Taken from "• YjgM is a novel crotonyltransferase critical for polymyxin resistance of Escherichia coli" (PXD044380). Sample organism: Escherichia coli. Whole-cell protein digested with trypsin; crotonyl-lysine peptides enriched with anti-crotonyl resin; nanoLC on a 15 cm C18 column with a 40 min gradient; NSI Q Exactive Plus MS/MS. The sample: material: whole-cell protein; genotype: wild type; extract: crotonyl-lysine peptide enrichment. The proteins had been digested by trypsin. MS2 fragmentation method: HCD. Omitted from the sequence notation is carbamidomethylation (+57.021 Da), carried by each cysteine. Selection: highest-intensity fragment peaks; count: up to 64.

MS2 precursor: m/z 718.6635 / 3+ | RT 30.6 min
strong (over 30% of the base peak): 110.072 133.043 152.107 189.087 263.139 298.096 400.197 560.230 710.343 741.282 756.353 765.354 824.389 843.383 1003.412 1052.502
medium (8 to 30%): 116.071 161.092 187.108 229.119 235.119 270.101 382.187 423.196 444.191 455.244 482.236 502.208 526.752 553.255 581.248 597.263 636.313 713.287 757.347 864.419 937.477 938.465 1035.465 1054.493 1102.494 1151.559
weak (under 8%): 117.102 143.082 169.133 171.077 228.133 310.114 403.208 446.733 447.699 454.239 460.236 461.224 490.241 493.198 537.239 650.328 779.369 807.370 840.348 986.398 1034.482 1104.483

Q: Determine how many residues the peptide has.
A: It has 18 residues.

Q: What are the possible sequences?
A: STVGHDLNLDVCSK(+68.03)CHPF (confidence 90%)

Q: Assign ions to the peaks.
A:
110.072  H immonium
133.043  C(cam) immonium
161.092  a2
171.077  b2-H2O
189.087  b2
228.133  int(LN)
229.119  int(DL)
235.119  int(HP)
263.139  y2
270.101  int(CH-CO)
298.096  int(CH)
310.114  int(GHD)
382.187  y3-H2O
400.197  y3
423.196  int(GHDL)
444.191  int(CSK(+68.03))
454.239  a5
460.236  b9-H2O²⁺
482.236  b5
493.198  y7-H2O²⁺
502.208  y7²⁺
526.752  b10²⁺
560.230  y4
581.248  int(SK(+68.03)CH)
597.263  b6
710.343  b7
756.353  y5
779.369  y12²⁺
807.370  b8-NH3
824.389  b8
843.383  y6
937.477  b9
986.398  y7-NH3
1003.412  y7
1034.482  b10-H2O
1035.465  b10-NH3
1052.502  b10
1102.494  y8
1151.559  b11

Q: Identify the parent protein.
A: Large ribosomal subunit protein bL31 (rpmE, P0A7N0), residues 26 to 43.

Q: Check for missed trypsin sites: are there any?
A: It has none.

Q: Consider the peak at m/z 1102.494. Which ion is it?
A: Ion y8 is the peak at m/z 1102.494: the last 8 residues (VCSKCHPF), charge 1+.